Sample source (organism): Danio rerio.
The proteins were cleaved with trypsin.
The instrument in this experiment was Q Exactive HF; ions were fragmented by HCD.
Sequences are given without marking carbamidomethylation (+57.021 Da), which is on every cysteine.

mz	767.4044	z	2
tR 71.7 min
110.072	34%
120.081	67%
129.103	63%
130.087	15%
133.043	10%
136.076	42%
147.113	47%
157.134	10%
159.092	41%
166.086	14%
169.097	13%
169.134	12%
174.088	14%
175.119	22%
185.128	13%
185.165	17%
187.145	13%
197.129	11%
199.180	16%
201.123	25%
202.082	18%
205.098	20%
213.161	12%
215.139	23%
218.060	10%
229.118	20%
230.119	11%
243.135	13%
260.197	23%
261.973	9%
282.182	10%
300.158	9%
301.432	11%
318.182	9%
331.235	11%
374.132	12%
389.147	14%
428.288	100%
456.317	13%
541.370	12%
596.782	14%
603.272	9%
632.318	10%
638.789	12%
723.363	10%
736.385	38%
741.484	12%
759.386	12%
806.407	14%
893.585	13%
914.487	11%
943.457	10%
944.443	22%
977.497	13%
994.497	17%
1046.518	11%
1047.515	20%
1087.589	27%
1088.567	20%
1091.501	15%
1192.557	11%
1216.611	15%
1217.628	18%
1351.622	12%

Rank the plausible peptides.
FGLEGCESLIPALK, very strong

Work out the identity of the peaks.
y_1 (147.11), y_2 (260.20), y_3 (331.24), y_4 (428.29), y_5 (541.37), y_7 (741.48), y_10 (1087.59), b_2 (205.10), b_3 (318.18), y_1-H2O (129.10), y_1-NH3 (130.09), int. IPA (282.18), int. GLE (300.16), F immonium (120.08), C(cam) immonium (133.04)

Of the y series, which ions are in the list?
y1, y2, y3, y4, y5, y7 and y10.

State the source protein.
2-oxoglutarate dehydrogenase complex component E1 (ogdha, A0A8M2BJT5), residues 310 to 323 (not unique: other genes encoding it, 1).